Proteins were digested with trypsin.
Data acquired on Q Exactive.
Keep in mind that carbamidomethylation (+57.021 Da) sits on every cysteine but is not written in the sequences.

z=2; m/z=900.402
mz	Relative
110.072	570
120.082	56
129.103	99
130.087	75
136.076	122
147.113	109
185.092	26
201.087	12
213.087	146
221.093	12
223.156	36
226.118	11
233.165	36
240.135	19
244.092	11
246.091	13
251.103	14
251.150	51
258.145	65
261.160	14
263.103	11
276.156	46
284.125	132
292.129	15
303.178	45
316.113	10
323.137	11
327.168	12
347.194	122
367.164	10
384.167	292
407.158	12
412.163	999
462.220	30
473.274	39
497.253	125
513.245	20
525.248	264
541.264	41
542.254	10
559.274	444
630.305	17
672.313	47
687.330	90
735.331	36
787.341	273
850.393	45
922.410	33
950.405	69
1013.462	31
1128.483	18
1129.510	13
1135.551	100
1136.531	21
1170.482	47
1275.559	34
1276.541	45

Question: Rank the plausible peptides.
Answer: (-17.03)-QYHLFDYYGAPDAEK (high, 99%)

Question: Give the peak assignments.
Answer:
- 110.072: H immonium
- 120.082: F immonium
- 129.103: y1-H2O
- 130.087: y1-NH3
- 136.076: Y immonium
- 147.113: y1
- 185.092: int PD-CO
- 201.087: int AE
- 213.087: int PD
- 221.093: int YG
- 223.156: int HL-CO
- 226.118: int GAP
- 233.165: int LF-CO
- 251.150: int HL
- 258.145: y2-H2O
- 261.160: int LF
- 263.103: int FD
- 276.156: y2
- 284.125: int APD
- 292.129: int YGA
- 316.113: int DAE
- 347.194: y3
- 384.167: a3
- 412.163: b3
- 462.220: y4
- 497.253: a4
- 513.245: int HLFD
- 525.248: b4
- 541.264: y5-H2O
- 542.254: y5-NH3
- 559.274: y5
- 630.305: y6
- 672.313: b5
- 687.330: y7
- 787.341: b6
- 850.393: y8
- 922.410: a7
- 950.405: b7
- 1013.462: y9
- 1128.483: y10
- 1170.482: b9
- 1275.559: y11

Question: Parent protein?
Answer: Putative 2-oxoacid-flavodoxin fused oxidoreductase:conserved protein 4Fe-4S cluster binding protein (ydbK, A0A0B7GX55, Treponema phagedenis), residues 258 to 272; the same sequence is also encoded elsewhere (other genes: 1).

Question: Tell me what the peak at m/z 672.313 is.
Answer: m/z 672.313 is identified as b5, representing the first 5 residues (QYHLF), charge 1+.